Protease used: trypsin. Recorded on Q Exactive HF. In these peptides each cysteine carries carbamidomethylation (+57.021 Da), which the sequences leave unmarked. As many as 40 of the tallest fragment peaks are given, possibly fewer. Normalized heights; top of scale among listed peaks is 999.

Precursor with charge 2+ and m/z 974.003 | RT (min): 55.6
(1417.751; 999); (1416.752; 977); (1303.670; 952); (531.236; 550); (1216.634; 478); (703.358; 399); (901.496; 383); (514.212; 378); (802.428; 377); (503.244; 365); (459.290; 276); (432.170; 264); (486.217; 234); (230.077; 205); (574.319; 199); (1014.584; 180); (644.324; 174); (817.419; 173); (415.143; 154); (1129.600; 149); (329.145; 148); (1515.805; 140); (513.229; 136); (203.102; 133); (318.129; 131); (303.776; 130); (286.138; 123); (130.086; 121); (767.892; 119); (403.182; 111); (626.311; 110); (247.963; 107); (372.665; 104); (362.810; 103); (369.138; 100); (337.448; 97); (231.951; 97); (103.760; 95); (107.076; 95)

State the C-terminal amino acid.
K, that is, lysine.

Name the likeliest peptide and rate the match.
TTDNVLSSDIVVEDQIAK
Match probability: 99%

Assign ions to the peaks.
459.290: y4, 574.319: y5, 703.358: y6, 802.428: y7, 901.496: y8, 1014.584: y9, 1129.600: y10, 1216.634: y11, 1303.670: y12, 1416.752: y13, 1515.805: y14, 203.102: b2, 318.129: b3, 432.170: b4, 531.236: b5, 644.324: b6, 130.086: y1-NH3, 415.143: b4-NH3, 513.229: b5-H2O, 514.212: b5-NH3, 626.311: b6-H2O, 503.244: a5, 230.077: internal DN, 329.145: internal DNV, 403.182: internal LSSD, 486.217: internal EDQI, 1417.751: y13 iso1

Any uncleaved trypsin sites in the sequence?
Missed cleavages: none.